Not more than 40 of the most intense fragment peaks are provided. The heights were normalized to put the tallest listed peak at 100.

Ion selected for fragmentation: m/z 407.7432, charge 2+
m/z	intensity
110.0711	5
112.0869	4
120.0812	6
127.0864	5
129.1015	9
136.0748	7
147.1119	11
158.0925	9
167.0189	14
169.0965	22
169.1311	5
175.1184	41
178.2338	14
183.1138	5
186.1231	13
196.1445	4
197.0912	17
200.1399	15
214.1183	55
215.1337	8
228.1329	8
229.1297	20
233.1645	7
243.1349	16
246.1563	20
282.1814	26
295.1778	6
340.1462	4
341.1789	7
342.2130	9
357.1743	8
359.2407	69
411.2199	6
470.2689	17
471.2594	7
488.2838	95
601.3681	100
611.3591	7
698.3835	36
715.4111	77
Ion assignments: 175.1184 (y1) | 246.1563 (y2) | 359.2407 (y3) | 488.2838 (y4) | 601.3681 (y5) | 715.4111 (y6) | 214.1183 (b2) | 158.0925 (y1-NH3) | 229.1297 (y2-NH3) | 342.2130 (y3-NH3) | 470.2689 (y4-H2O) | 471.2594 (y4-NH3) | 698.3835 (y6-NH3) | 197.0912 (b2-NH3) | 186.1231 (a2) | 200.1399 (internal-NI-CO) | 228.1329 (internal-NI) | 243.1349 (internal-IE) | 357.1743 (internal-NIE) | 112.0869 (R-NH3 immonium)
Best match: VNIEIAR - 0.99
Formula: C35H63N11O11
Bonds covered: 6 of 6
Source protein: Uncharacterized protein (I4F81_010283, A0ACC3CD80)
Residues: 127-133

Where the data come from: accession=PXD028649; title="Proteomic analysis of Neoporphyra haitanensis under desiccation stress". The sample under study is from Pyropia haitanensis. Recorded for this sample: material: thalli; treatment: desiccation to 5% relative water content. enzyme=trypsin. Instrument used: Orbitrap Fusion Lumos. Fragmentation used: HCD.